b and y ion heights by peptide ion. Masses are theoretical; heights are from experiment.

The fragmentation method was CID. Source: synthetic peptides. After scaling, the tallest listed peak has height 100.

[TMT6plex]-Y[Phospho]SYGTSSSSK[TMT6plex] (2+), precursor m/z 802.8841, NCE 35
• 723.295	100% [b3]
• 780.317	73% [b4]
• 724.404	64% [y5]
• 376.276	55% [y1]
• 473.200	44% [b1]
• 1132.568	42% [y9]
• 882.473	25% [y7]
• 637.372	21% [y4]
• 550.340	17% [y3]
• 1045.536	17% [y8]
• 463.308	14% [y2]
• 560.232	14% [b2]
• 825.452	14% [y6]
• 968.396	10% [b6]
• 881.364	7% [b5]
• 413.229	5% [y6²⁺]
• 566.788	5% [y9²⁺]
• 1229.492	5% [b9]
• 523.272	4% [y8²⁺]
• 1142.460	4% [b8]
• 441.740	2% [y7²⁺]
• 1055.428	2% [b7]

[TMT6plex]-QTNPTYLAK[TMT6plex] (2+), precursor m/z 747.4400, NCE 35
• 921.561	100% [y6]
• 573.319	73% [b3]
• 1136.651	44% [y8]
• 376.276	38% [y1]
• 358.229	35% [b1]
• 447.313	33% [y2]
• 723.460	32% [y4]
• 560.397	31% [y3]
• 1035.604	28% [y7]
• 1047.567	26% [b7]
• 934.483	24% [b6]
• 1118.604	24% [b8]
• 459.276	21% [b2]
• 670.372	12% [b4]
• 771.420	10% [b5]
• 824.508	8% [y5]
• 461.284	2% [y6²⁺]

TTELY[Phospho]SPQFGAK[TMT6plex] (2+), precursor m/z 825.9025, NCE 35
• 876.514	100% [y6]
• 963.546	90% [y7]
• 376.276	48% [y1]
• 504.334	42% [y3]
• 775.291	40% [b6]
• 651.403	37% [y4]
• 688.259	35% [b5]
• 724.855	31% [y10²⁺]
• 1206.576	30% [y8]
• 1275.529	28% [b11]
• 660.334	16% [y9²⁺]
• 1147.471	16% [b9]
• 1000.402	12% [b8]
• 447.313	9% [y2]
• 445.229	7% [b4]
• 779.461	7% [y5]
• 332.145	5% [b3]
• 1204.492	5% [b10]
• 1319.660	4% [y9]
• 603.792	3% [y8²⁺]
• 438.761	2% [y6²⁺]
• 482.277	2% [y7²⁺]
• 872.344	2% [b7]

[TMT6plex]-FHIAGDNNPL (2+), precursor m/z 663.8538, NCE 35
• 549.780	100% [b8²⁺]
• 598.307	42% [b9²⁺]
• 1098.553	42% [b8]
• 229.155	21% [y2]
• 698.419	15% [b4]
• 627.382	14% [b3]
• 870.467	12% [b6]
• 492.759	10% [b7²⁺]
• 984.510	10% [b7]
• 514.298	7% [b2]
• 700.326	6% [y7]
• 629.289	5% [y6]
• 435.737	4% [b6²⁺]
• 755.440	3% [b5]
• 813.410	3% [y8]
• 343.198	2% [y3]
• 377.239	2% [b1]
• 457.241	1% [y4]
• 950.469	1% [y9]

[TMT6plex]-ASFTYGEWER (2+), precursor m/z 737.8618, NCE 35
• 985.483	100% [b7]
• 490.241	49% [y3]
• 1174.516	38% [y9]
• 1300.605	35% [b9]
• 636.355	24% [b4]
• 799.419	21% [b5]
• 856.440	21% [b6]
• 940.416	20% [y7]
• 1171.562	19% [b8]
• 301.207	16% [b1]
• 839.368	16% [y6]
• 1087.484	16% [y8]
• 535.308	14% [b3]
• 388.239	13% [b2]
• 676.305	12% [y5]
• 619.283	5% [y4]
• 304.162	1% [y2]

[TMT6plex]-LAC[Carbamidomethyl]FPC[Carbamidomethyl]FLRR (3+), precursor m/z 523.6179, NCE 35
• 574.322	100% [b3]
• 721.390	58% [b4]
• 697.867	54% [b9²⁺]
• 424.732	36% [y6²⁺]
• 613.800	31% [y9²⁺]
• 175.119	18% [y1]
• 414.291	18% [b2]
• 343.254	10% [b1]
• 498.266	8% [y7²⁺]
• 578.281	8% [y8²⁺]
• 296.190	7% [y4²⁺]
• 444.304	7% [y3]
• 591.373	7% [y4]
• 848.456	7% [y6]
• 978.474	6% [b6]
• 751.403	5% [y5]
• 376.205	3% [y5²⁺]
• 331.220	2% [y2]
• 1125.542	2% [b7]
• 1238.626	2% [b8]

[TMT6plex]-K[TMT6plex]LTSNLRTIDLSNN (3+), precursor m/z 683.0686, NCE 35
• 958.073	100% [b13²⁺]
• 901.051	93% [b12²⁺]
• 801.560	76% [b3]
• 857.535	69% [b11²⁺]
• 800.993	65% [b10²⁺]
• 501.821	28% [b5²⁺]
• 558.363	21% [b6²⁺]
• 401.284	14% [b3²⁺]
• 743.479	14% [b9²⁺]
• 350.760	10% [b2²⁺]
• 623.823	10% [y11²⁺]
• 636.414	10% [b7²⁺]
• 294.218	7% [b1²⁺]
• 444.800	7% [b4²⁺]
• 447.220	7% [y4]
• 587.428	7% [b1]
• 562.247	3% [y5]
• 686.937	3% [b8²⁺]
• 888.592	3% [b4]

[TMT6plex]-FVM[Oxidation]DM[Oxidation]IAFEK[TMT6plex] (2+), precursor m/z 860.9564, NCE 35
• 738.369	100% [b4]
• 983.543	78% [y6]
• 723.424	53% [y4]
• 376.276	40% [y1]
• 652.387	38% [y3]
• 377.239	34% [b1]
• 476.307	31% [b2]
• 1345.637	27% [b9]
• 505.318	23% [y2]
• 836.508	19% [y5]
• 1216.594	18% [b8]
• 1098.570	15% [y7]
• 1344.674	14% [y9]
• 998.489	12% [b6]
• 1069.526	12% [b7]
• 1245.606	10% [y8]
• 623.342	9% [b3]
• 885.405	6% [b5]